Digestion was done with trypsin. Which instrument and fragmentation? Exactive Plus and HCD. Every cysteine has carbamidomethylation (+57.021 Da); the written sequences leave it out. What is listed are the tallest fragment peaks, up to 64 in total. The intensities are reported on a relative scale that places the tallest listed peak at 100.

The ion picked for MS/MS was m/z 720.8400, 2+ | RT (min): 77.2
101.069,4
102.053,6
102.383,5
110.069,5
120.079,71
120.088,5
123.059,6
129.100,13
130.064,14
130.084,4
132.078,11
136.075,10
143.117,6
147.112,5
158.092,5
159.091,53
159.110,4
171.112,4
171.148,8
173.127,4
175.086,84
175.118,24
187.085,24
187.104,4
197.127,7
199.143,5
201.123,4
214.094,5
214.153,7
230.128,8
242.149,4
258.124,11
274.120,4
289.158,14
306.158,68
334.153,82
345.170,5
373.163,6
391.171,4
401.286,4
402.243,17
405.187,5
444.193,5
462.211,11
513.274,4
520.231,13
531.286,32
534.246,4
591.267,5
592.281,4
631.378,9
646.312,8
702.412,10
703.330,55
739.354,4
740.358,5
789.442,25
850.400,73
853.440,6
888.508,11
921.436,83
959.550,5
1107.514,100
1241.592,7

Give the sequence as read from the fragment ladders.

Since the precursor at m/z 720.8400 has charge 2+, its neutral mass is 1439.665 Da.

y ladder from the C-terminus, baseline water + proton = 19.018:
y1 175.118: +156.100 = R
y? 289.158: +114.040 = perhaps N, or G + G
y? 402.243: +113.085 = L/I
y? 531.286: +129.043 = E
y? 646.312: +115.026 = D
y? 703.330: +57.018 = G
y? 850.400: +147.070 = F
y? 921.436: +71.036 = A
y? 1107.514: +186.078 = W
Spacing between the final y ion and MH+: 333.16 = perhaps F + W (order unknown)

The b series goes from the N-terminus, and its starting value is a proton (1.007):
b2 334.153: +333.146 = perhaps F + W (order unknown)
b3 520.231: +186.078 = W
b4 591.267: +71.036 = A

Result: [333.146]WAFGDEL[114.040]R, incomplete where a mass is shown. L = Leu or Ile.

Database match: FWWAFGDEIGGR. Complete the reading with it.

333.146: FW, 333.148 by calculation
114.040: GG, 114.043 by calculation
The peptide's calculated mass is 1439.662 Da.

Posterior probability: 99%
Annotation: {"Imm-E": 102.053, "Imm-F": 120.079, "int IG-28": 143.117, "y1-17": 158.092, "Imm-W": 159.091, "int IG": 171.112, "y1": 175.118, "int WA-28": 230.128, "int WA": 258.124, "y3": 289.158, "a2": 306.158, "b2": 334.153, "int WW-28": 345.170, "int WW": 373.163, "y4": 402.243, "int WAF": 405.187, "int WAFG": 462.211, "y5-18": 513.274, "b3": 520.231, "y5": 531.286, "b4": 591.267, "y6": 646.312, "y7": 703.330, "y8": 850.400, "y9": 921.436, "y10": 1107.514}